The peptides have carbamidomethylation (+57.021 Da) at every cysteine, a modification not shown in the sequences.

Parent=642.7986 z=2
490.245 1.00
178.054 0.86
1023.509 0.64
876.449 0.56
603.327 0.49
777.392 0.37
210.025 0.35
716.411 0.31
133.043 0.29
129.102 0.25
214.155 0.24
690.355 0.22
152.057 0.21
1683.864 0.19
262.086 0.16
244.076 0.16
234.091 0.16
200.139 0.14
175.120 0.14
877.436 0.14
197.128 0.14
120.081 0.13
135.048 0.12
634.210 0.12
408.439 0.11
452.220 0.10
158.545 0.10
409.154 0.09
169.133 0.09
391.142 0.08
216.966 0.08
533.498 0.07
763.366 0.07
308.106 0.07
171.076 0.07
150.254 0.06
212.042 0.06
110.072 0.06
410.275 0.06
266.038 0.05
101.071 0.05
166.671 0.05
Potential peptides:
1. CTFCIIPSMR (prob. 0.99)
Mods: only the fixed ones
Theoretical neutral mass: 1283.5825 Da
Error: +0.1 ppm
Explained intensity: 49%
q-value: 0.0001
From protein: Ribosomal protein uS12 methylthiotransferase RimO (rimO, P0AEI5)
Taxon: Escherichia coli
Measured neutral mass: 1283.583 Da
Identified fragments: [(175.120, "y1"), (490.245, "y4"), (603.327, "y5"), (716.411, "y6"), (876.449, "y7"), (1023.509, "y8"), (262.086, "b2"), (409.154, "b3"), (244.076, "b2-H2O"), (391.142, "b3-H2O"), (133.043, "a1"), (234.091, "a2"), (308.106, "int(FC)"), (120.081, "imm(F)")]

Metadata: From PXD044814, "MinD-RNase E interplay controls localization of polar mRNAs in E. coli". The analysed material came from Escherichia coli. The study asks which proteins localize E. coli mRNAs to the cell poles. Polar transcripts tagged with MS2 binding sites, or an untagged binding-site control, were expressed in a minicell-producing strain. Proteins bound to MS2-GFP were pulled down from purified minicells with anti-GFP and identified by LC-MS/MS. Recorded for this sample: strain: chi1488 (minicell-producing); material: minicells (cell poles); extract: anti-GFP pull-down of MS2-GFP-bound RNA, on-bead tryptic digest. The protein sample was treated with trypsin for digestion. MS used: Q Exactive Plus. Processing: isotope clusters collapsed and converted to charge 1; other peaks left as measured.